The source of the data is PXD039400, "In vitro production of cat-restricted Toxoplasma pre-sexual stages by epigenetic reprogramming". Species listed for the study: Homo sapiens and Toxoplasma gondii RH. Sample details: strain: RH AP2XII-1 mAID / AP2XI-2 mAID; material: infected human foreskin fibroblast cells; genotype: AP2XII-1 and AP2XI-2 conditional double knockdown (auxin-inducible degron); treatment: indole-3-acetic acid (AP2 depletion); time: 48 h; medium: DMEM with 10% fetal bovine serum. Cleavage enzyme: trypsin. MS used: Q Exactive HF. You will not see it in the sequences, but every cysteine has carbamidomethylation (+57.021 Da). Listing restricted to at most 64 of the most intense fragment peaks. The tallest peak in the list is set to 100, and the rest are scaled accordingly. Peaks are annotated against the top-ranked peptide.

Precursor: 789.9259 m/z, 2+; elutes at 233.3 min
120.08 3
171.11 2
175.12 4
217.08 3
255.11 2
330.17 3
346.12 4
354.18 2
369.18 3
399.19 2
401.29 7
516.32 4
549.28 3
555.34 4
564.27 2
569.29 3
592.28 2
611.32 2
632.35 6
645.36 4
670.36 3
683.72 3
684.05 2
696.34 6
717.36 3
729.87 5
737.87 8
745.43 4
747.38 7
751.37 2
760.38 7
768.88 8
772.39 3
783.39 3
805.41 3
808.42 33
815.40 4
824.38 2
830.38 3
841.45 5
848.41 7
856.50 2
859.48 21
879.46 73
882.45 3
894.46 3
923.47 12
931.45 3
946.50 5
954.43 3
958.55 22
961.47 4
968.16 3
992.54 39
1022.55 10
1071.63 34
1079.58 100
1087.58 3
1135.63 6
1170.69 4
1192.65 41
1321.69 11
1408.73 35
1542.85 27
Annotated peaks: y1+ +R = 175.12, y3+ +LL = 401.29, y4+ +D = 516.32, y5+ +E = 645.36, y6+ +Y = 808.42, y7+ +A = 879.46, y8+ +I = 992.54, y9+ +S = 1079.58, y10+ +L = 1192.65, y11+ +E = 1321.69, y12+ +S = 1408.73, b2+ +AV = 171.11, b4-H2O+ = 369.18, b6-H2O+ = 569.29, internal-SE = 217.08, internal-SEL = 330.17
Peptide: AVSELSIAYEDLLR [confident, 99%]
Modifications: none | Chemical formula: C70H115N17O24 | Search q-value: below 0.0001 | Source protein: Cytoadherence-linked asexual protein (BN1205_013470, B6KQU6) | Residues: 1077-1090 | Precursor neutral mass: 1577.837 Da | Order not fixed by the main ion series: A1-V2
Looks chimeric with: ANCVLVNIFGGIM(ox)R (2+), giving b3+ = 346.12, y5+ = 549.28, y8+ = 923.47, y9+ = 1022.55, y10+ = 1135.63